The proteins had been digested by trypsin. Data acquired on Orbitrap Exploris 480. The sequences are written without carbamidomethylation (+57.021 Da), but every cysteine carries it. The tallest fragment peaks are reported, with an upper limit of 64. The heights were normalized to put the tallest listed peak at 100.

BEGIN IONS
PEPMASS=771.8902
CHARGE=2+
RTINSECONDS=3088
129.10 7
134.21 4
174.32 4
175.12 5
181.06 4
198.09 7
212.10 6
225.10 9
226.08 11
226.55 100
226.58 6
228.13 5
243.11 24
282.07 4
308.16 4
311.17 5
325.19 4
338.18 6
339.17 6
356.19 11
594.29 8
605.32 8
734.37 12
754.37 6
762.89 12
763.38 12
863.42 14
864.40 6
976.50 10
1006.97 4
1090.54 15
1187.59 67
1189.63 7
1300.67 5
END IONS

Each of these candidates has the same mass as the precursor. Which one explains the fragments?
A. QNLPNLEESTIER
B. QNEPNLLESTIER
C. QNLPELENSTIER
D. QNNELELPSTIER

It's A: QNLPNLEESTIER.

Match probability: 0.99
What each peak is:
1187.59: y10
243.11: b2
1090.54: y9
863.42: y7
763.38: prec-NH3(2+)
734.37: y6
762.89: prec-H2O(2+)
226.08: b2-NH3
356.19: b3
976.50: y8
225.10: b2-H2O
594.29: y10(2+)
605.32: y5
339.17: b3-NH3
338.18: b3-H2O
212.10: PN internal
1300.67: y11
175.12: y1
325.19: NLP internal